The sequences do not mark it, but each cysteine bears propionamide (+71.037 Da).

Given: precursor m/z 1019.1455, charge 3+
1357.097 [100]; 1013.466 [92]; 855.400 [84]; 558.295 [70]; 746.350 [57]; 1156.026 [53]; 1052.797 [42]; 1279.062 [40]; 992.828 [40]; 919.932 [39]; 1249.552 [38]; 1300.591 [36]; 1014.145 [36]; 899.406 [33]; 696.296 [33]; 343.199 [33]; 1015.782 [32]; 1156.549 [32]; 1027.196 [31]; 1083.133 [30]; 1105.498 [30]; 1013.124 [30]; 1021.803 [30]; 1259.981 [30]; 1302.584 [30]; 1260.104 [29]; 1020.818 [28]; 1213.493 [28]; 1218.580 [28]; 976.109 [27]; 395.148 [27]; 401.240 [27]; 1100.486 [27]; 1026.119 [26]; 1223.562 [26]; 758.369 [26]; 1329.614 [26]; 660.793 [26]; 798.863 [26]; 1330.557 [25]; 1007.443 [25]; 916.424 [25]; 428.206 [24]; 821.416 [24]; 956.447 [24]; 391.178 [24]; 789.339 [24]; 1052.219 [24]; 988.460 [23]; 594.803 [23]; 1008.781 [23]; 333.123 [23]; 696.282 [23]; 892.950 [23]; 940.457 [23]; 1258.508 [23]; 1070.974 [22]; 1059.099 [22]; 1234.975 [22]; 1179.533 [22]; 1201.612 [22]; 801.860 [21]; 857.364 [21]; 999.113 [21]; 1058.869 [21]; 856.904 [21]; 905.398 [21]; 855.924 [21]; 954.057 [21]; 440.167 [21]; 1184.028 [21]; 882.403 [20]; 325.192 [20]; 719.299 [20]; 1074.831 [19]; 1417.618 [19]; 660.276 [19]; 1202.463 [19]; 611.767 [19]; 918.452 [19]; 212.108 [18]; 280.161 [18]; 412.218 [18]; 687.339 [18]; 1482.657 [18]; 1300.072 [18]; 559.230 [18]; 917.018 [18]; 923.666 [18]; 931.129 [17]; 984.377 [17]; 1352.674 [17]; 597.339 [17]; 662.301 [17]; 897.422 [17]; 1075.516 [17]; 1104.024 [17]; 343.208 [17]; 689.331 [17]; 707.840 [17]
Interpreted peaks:
1357.10 → b24++
1013.47 → parent-NH3+++
558.30 → y5+
746.35 → y7+
1249.55 → b22++
343.20 → y3+
1013.12 → parent-H2O+++
1218.58 → y11+
1329.61 → y12-H2O+
1330.56 → y12-NH3+
789.34 → b14-H2O++
1184.03 → b21++
660.28 → b12++
1300.07 → b23++
689.33 → y6+
Top candidate: KSEDEEDAAKDTYIIECQGIGMTNPNL 0.90
Monoisotopic mass: 3054.3798 Da
Error: +11.4 ppm
Source protein: RNA 3'-terminal phosphate cyclase (RTCA, O00442)
Residues: 340-366
Organism: Homo sapiens
Measured neutral mass: 3054.415 Da
Stretches of unproven order: K1-T12, Y13-E16, C17-I20, P25-L27

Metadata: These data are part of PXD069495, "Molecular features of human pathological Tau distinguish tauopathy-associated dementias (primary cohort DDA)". Sample from Homo sapiens. Sample details: material: cerebral cortex; clinical group: Alzheimer disease; extract: sarkosyl-insoluble fraction. Enzyme: trypsin. The instrument in this experiment was timsTOF Pro.